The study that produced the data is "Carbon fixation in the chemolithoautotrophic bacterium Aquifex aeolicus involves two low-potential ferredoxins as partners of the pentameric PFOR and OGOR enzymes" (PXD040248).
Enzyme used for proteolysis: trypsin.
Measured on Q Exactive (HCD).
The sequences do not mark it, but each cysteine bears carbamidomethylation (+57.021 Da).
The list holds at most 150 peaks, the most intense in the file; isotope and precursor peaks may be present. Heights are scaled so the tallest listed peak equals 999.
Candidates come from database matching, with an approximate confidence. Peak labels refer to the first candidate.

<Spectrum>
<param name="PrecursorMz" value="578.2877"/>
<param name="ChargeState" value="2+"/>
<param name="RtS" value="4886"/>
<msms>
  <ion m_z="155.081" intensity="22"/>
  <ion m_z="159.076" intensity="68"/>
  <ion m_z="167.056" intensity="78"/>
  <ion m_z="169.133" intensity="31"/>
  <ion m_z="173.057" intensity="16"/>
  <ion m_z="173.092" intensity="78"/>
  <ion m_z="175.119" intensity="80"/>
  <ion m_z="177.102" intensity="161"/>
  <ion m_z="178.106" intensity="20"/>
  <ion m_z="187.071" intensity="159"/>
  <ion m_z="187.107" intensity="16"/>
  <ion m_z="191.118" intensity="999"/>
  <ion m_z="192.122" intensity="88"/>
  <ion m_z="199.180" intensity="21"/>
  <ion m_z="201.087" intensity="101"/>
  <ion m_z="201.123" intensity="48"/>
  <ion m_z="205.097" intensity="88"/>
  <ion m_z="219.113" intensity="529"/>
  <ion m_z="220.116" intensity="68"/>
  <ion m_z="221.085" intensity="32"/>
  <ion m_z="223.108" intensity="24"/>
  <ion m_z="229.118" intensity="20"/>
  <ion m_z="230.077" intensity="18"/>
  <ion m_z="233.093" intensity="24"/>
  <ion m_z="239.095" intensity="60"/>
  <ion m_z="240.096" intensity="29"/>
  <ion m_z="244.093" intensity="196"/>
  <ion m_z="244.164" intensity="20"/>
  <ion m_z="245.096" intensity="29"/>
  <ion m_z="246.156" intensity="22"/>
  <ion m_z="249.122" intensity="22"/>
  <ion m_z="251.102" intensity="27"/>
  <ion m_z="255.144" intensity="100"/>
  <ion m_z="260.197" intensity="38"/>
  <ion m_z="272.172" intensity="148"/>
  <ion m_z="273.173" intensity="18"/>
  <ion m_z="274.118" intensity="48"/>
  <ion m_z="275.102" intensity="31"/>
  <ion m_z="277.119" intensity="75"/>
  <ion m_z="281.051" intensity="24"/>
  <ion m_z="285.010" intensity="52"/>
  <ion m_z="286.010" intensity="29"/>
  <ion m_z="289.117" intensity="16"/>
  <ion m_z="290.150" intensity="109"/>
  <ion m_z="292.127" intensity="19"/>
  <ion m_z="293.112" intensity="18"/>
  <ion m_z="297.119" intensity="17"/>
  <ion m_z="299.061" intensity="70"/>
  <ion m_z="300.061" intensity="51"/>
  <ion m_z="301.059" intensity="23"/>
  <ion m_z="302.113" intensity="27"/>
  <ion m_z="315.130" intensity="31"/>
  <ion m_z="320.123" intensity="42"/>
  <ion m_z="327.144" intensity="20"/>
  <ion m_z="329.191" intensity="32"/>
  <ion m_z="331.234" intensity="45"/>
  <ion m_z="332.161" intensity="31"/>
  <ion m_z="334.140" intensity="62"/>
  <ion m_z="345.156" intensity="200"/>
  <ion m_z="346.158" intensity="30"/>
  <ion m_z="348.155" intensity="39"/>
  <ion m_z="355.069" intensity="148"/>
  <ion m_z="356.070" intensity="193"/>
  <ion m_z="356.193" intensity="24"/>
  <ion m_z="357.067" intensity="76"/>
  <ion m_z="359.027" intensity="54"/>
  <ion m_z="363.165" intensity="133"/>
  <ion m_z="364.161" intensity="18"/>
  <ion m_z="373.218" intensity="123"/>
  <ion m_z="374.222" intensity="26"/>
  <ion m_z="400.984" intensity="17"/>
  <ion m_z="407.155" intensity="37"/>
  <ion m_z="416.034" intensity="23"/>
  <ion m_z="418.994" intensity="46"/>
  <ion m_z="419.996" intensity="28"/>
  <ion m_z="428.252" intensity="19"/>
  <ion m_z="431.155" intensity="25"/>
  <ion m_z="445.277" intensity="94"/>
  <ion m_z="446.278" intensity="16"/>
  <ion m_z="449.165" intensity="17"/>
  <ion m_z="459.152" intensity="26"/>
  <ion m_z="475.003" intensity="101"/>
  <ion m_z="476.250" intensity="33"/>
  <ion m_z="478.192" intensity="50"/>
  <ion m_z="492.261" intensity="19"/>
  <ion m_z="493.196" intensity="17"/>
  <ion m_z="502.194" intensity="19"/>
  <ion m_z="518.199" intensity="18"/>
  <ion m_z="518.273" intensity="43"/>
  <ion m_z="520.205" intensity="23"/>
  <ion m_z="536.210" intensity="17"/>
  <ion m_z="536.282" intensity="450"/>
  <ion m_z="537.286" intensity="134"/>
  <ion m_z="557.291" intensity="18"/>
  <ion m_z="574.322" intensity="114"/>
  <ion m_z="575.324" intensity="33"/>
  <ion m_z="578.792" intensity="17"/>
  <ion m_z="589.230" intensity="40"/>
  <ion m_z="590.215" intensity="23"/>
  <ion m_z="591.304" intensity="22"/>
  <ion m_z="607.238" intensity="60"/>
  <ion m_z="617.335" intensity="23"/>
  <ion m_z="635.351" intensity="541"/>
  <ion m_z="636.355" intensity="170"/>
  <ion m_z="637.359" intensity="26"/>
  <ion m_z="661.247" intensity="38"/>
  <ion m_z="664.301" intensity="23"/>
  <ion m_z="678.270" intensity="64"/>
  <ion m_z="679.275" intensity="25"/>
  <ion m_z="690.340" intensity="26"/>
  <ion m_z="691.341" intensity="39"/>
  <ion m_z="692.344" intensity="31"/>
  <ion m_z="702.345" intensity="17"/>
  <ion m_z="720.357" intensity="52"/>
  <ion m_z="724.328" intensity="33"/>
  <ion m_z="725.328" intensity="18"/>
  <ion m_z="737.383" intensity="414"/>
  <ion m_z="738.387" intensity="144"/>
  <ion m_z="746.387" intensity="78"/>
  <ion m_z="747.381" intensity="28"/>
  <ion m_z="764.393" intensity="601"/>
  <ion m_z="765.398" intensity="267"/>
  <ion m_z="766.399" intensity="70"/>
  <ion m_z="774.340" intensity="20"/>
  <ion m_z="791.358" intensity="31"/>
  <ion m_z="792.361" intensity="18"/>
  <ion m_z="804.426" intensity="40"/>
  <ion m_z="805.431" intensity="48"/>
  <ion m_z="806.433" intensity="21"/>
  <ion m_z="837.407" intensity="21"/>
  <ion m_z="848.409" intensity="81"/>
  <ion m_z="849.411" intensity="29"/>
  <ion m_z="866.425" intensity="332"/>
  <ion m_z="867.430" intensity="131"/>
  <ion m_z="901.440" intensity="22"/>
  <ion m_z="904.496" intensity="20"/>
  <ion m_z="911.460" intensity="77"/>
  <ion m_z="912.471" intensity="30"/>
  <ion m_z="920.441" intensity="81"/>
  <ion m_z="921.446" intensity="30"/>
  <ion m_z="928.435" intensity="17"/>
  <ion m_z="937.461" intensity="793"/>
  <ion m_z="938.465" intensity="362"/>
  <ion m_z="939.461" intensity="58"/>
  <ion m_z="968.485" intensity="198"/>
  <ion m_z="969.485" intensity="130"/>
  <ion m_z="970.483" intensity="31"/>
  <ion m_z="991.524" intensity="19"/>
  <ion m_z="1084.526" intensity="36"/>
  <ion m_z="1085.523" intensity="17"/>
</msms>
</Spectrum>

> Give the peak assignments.
191.118 (a2) | 192.122 (a2 13C) | 219.113 (b2) | 220.116 (b2 13C) | 260.197 (y2) | 290.150 (b3) | 297.119 (int ENA-H2O) | 315.130 (int ENA) | 331.234 (y3) | 348.155 (int FAE) | 407.155 (int YEN) | 428.252 (y4-NH3) | 445.277 (y4) | 446.278 (y4 13C) | 478.192 (int YENA) | 493.196 (int AEYE) | 557.291 (y5-NH3) | 574.322 (y5) | 575.324 (y5 13C) | 720.357 (y6-NH3) | 737.383 (y6) | 738.387 (y6 13C) | 848.409 (y7-H2O) | 849.411 (y7-H2O 13C) | 866.425 (y7) | 867.430 (y7 13C) | 920.441 (y8-NH3) | 921.446 (y8-NH3 13C) | 937.461 (y8) | 938.465 (y8 13C) | 939.461 (y8 13C2) | 1084.526 (y9) | 1085.523 (y9 13C)

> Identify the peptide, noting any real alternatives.
AFAEYENALK
Posterior probability: 99%
Another precursor seems to contribute: ADGFEVYTPR, charge 2, m/z 577.78; its peaks: 175.119 (y1) | 187.071 (b2) | 244.093 (b3) | 272.172 (y2) | 373.218 (y3) | 520.205 (b5) | 536.282 (y4) | 635.351 (y5) | 764.393 (y6) | 911.460 (y7) | 968.485 (y8)